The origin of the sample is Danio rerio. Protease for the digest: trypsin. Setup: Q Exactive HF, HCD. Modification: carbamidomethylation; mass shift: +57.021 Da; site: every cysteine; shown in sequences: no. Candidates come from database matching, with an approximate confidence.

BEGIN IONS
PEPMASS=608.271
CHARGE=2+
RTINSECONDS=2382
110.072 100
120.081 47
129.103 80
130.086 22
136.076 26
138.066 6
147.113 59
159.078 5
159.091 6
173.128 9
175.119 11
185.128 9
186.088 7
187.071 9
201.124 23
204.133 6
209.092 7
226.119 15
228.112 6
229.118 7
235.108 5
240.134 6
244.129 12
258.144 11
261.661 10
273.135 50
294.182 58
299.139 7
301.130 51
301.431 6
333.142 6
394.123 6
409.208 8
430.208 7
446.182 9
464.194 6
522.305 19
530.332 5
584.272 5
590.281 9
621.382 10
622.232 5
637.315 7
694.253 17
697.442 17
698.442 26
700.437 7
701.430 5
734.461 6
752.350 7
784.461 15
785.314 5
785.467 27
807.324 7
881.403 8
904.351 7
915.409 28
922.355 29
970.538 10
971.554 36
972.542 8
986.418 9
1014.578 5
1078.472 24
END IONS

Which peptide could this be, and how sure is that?
HYYDDLDFK (99%)

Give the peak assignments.
m/z 147.11: y1+
m/z 294.18: y2+
m/z 409.21: y3+
m/z 637.32: y5+
m/z 752.35: y6+
m/z 915.41: y7+
m/z 1078.47: y8+
m/z 301.13: b2+
m/z 464.19: b3+
m/z 694.25: b5+
m/z 807.32: b6+
m/z 922.36: b7+
m/z 129.10: y1-H2O+
m/z 130.09: y1-NH3+
m/z 446.18: b3-H2O+
m/z 904.35: b7-H2O+
m/z 273.14: a2+
m/z 201.12: int. DL-CO
m/z 229.12: int. DL
m/z 394.12: int. YDD
m/z 110.07: imm H
m/z 120.08: imm F
m/z 136.08: imm Y

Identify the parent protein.
Tetraspanin-15 (zgc:110329, Q568F4), residues 131 to 139.

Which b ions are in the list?
b2, b3, b5, b6 and b7.

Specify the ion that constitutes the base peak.
m/z 110.072 represents imm H, namely the immonium ion of histidine.